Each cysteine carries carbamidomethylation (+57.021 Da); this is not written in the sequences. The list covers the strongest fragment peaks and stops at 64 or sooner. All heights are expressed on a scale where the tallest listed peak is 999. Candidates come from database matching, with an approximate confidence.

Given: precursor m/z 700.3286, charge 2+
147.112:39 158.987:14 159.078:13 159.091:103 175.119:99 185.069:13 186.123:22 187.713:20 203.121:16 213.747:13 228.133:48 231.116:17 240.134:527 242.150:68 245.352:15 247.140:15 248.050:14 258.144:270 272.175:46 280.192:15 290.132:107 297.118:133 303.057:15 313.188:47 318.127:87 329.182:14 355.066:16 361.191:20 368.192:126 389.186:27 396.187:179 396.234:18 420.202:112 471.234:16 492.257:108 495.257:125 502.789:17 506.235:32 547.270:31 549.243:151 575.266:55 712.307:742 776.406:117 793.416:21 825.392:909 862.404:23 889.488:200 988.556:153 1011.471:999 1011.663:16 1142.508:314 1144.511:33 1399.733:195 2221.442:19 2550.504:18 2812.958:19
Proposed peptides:
  ASVMWLYENMR, firm
Mods: none; Monoisotopic mass: 1398.6424 Da; Error: +0.2 ppm; Explained intensity: 70%; Backbone bonds with an ion: 8 of 10; Taxon: Caenorhabditis elegans; Neutral mass: 1398.643 Da; Residues whose order the peaks leave open: A1-S2, N9-M10
Fragment matches:
* 159.078 = b2
* 159.091 = immonium W
* 175.119 = y1
* 203.121 = internal-VM-CO
* 231.116 = internal-VM
* 240.134 = b3-H2O
* 258.144 = b3
* 290.132 = internal-MW-CO
* 318.127 = internal-MW
* 361.191 = a4
* 389.186 = b4
* 420.202 = y3
* 506.235 = y7²⁺
* 547.270 = a5
* 549.243 = y4
* 575.266 = b5
* 712.307 = y5
* 825.392 = y6
* 1011.471 = y7
* 1142.508 = y8

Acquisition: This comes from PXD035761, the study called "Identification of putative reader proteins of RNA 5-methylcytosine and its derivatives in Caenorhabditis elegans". The sample under study is from Caenorhabditis elegans. Experimental condition: material: whole worm lysate, RNA bait pulldown; time: gravid adult; medium: NGM plates with E. coli HB101. The proteins had been digested by trypsin. Instrument | Q Exactive. Fragment m/z values are singly charged equivalents where a charge could be assigned, and as recorded otherwise.